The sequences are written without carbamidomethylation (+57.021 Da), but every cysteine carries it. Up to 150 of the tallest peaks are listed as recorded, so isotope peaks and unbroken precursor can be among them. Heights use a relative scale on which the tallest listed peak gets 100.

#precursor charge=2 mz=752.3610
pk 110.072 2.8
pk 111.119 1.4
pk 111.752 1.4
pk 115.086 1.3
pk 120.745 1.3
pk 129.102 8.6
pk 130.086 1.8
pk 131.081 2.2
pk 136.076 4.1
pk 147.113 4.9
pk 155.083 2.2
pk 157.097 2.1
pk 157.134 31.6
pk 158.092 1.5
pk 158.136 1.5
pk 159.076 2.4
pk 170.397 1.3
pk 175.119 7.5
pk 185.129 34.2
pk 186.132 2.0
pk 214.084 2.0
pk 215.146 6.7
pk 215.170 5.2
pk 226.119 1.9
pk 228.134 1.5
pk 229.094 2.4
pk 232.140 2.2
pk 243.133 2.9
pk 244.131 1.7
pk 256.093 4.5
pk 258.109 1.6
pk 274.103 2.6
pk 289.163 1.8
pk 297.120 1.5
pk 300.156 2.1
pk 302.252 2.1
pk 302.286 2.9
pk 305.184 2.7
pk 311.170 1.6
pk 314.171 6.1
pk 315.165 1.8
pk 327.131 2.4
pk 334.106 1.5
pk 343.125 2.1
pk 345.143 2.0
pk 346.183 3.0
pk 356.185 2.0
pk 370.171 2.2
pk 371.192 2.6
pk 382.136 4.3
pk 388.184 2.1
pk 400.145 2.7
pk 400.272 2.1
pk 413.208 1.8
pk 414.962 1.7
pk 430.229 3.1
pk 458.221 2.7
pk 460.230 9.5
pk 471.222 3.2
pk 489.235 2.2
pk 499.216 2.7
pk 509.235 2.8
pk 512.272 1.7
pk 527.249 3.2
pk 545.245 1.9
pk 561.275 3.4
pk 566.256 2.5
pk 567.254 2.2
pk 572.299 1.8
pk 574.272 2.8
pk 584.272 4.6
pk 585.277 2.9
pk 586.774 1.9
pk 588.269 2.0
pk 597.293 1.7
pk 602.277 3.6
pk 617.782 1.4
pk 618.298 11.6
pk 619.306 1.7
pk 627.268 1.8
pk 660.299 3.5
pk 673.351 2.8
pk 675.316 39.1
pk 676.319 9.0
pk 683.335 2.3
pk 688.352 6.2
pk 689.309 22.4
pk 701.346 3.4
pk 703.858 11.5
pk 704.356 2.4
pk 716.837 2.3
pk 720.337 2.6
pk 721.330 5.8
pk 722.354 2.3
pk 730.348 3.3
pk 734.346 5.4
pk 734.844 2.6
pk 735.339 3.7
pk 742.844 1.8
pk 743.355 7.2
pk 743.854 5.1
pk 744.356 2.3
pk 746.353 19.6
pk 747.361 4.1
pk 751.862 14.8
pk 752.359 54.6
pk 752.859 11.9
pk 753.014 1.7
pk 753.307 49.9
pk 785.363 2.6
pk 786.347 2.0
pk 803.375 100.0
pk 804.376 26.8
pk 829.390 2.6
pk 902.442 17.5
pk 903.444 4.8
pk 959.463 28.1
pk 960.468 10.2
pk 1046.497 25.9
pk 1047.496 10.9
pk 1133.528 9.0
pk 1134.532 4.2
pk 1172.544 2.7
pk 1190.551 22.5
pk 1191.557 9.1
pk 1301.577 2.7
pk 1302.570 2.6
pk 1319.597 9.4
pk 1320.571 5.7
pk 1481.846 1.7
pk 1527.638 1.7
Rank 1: ALEGSSGVGAGGTGGGGGR
Estimated confidence: 0.99
Alternatives: none found
PTMs: none | Error: +0.1 ppm | Explained intensity: 71% | Cleavages seen: 17 of 18 | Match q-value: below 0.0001 | Protein's organism: Ectocarpus siliculosus | Order taken from the database: none
Peaks accounted for: y1+ = 175.12, y2+ = 232.14, y3+ = 289.16, y4+ = 346.18, y6+ = 460.23, y7+ = 561.28, y8+ = 618.30, y9+ = 675.32, y10+ = 746.35, y11+ = 803.38, y12+ = 902.44, y13+ = 959.46, y14+ = 1046.50, y15+ = 1133.53, y16+ = 1190.55, y17+ = 1319.60, y17++ = 660.30, y18++ = 716.84, b2+ = 185.13, b3+ = 314.17, b4+ = 371.19, b5+ = 458.22, b7+ = 602.28, b8+ = 701.35, y1-NH3+ = 158.09, y11-H2O+ = 785.36, y11-NH3+ = 786.35, y16-H2O+ = 1172.54, y16-H2O++ = 586.77, y17-H2O+ = 1301.58, b6-H2O+ = 527.25, b7-H2O+ = 584.27, b8-H2O+ = 683.34, a2+ = 157.13, a5+ = 430.23, a8+ = 673.35, parent-H2O++ = 743.36, parent++ = 752.36, internal GV-CO = 129.10, internal GT-CO = 131.08, internal GV = 157.10, internal GT = 159.08, internal SGV-H2O = 226.12, internal VGA = 228.13, internal GGGG = 229.09, internal LE = 243.13, internal SGV = 244.13, internal EGS-H2O = 256.09, internal EGS = 274.10, internal LEG = 300.16, a2+ M+1 = 158.14, b2+ M+1 = 186.13, b7-H2O+ M+1 = 585.28, y8+ M+1 = 619.31, y9+ M+1 = 676.32, parent-H2O++ M+1 = 743.85, parent-H2O++ M+2 = 744.36, y10+ M+1 = 747.36, parent++ M+1 = 752.86, y11+ M+1 = 804.38, y12+ M+1 = 903.44, y13+ M+1 = 960.47, y14+ M+1 = 1047.50, y15+ M+1 = 1134.53, y16+ M+1 = 1191.56, y17-H2O+ M+1 = 1302.57

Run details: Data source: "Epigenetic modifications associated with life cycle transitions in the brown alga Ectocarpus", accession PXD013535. Sample origin: Ectocarpus siliculosus. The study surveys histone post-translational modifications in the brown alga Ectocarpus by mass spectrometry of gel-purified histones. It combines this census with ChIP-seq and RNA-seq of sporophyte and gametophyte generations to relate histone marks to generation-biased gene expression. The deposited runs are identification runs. Digested with trypsin. MS instrument: Q Exactive HF-X | fragmentation: HCD.